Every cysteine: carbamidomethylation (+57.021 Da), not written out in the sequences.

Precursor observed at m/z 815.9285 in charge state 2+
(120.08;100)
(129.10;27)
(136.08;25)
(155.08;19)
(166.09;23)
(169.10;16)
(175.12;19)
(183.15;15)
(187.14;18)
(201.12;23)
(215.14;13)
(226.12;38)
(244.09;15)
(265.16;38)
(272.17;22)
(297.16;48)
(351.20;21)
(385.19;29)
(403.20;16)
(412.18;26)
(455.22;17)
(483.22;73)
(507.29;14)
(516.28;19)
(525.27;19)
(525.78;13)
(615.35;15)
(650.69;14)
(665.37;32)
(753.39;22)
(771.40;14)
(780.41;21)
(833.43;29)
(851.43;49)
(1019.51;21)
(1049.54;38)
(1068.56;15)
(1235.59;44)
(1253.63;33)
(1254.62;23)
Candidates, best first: {"GEPGAAPLSAPAFSLVF": "strong, 90%"}
Modifications: none
Calculated monoisotopic mass: 1629.8403 Da
Explained intensity: 62%
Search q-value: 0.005
Protein match: Stalled ribosome sensor GCN1 (GCN1, Q92616)
Protein positions: 966-982
Species: Homo sapiens
Peptide ends: one end was not made by the enzyme
Residues the ladder does not order: G1-A5, P7-A10, P11-A12, F13-S14
What each peak is:
- 120.08: imm. F
- 155.08: int. PG
- 166.09: y1
- 169.10: int. AP
- 201.12: int. LS
- 226.12: int. PGA
- 265.16: y2
- 297.16: int. PGAA
- 403.20: int. PAFS
- 412.18: b5
- 455.22: a6
- 483.22: b6
- 507.29: int. PGAAPL
- 516.28: int. PAFSL
- 615.35: int. PAFSLV
- 665.37: y6-H2O
- 851.43: b10
- 1019.51: b12
- 1235.59: b14-H2O
- 1253.63: b14

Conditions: The sample was obtained from Homo sapiens. Experimental condition: material: cells; extract: anti-Flag immunoprecipitation. The sample was digested using trypsin. Instrument = Q Exactive HF; fragmentation = HCD.